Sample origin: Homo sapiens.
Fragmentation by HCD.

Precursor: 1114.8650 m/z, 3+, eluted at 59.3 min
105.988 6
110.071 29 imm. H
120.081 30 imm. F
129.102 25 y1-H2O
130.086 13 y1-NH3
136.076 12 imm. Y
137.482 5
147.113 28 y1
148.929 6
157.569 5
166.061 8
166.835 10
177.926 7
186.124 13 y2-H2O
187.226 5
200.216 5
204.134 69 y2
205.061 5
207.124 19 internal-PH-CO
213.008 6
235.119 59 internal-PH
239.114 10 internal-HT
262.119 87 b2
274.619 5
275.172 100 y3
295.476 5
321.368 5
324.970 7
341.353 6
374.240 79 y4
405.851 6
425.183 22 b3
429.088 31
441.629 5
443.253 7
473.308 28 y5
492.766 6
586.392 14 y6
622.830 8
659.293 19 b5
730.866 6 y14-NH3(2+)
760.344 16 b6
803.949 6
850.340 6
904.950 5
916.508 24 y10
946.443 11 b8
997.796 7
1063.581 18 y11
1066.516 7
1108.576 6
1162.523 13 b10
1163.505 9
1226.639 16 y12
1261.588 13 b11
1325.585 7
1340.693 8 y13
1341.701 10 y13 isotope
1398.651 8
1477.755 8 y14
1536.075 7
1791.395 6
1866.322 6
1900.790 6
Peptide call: FNYPHTSVTDVTQNNFHNYFGGSEIVVAGK, secure
Calculated monoisotopic mass: 3341.5742 Da | Precursor mass error: -0.3 ppm | Intensity explained: 76% | Cleavages seen: 18 of 29 | Source protein: Inter-alpha-trypsin inhibitor heavy chain H2 (ITIH2, P19823) | Position in protein: 503-532 | Taxon: Homo sapiens | Residues whose order the peaks leave open: F1-N2, P4-H5, S7-V8, T9-D10, T12-F16, G21-E24